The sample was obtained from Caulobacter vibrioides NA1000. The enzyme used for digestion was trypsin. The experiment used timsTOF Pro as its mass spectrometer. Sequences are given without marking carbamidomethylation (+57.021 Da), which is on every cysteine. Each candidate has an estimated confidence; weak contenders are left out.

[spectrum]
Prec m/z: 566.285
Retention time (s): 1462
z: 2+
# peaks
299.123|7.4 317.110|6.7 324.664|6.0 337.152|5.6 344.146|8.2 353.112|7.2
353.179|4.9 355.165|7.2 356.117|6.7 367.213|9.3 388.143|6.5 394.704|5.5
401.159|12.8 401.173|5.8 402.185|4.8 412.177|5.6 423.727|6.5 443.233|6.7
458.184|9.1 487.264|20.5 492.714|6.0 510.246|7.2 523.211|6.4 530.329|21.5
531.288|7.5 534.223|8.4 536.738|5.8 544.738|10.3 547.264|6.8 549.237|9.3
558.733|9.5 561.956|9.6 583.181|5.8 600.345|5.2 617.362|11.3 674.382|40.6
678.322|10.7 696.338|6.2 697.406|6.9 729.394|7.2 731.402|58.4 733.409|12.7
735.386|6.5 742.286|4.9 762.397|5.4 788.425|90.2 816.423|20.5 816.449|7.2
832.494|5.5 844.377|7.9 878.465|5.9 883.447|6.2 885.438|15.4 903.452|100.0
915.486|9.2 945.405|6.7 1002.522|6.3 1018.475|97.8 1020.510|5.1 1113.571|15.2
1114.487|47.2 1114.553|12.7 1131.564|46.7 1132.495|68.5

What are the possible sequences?
* LDDGGGSELIR (0.99)

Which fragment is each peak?
530.329 -> y4, 617.362 -> y5, 674.382 -> y6, 731.402 -> y7, 788.425 -> y8, 903.452 -> y9, 1018.475 -> y10, 344.146 -> b3, 401.173 -> b4, 458.184 -> b5, 844.377 -> b9, 600.345 -> y5-NH3, 885.438 -> y9-H2O, 443.233 -> y9-H2O++, 1131.564 -> precursor
Likely co-fragmented peptide: MSVSEIPTNR [z=2] - 487.264 -> y4, 534.223 -> b5, 729.394 -> y6, 816.423 -> y7, 915.486 -> y8, 1002.522 -> y9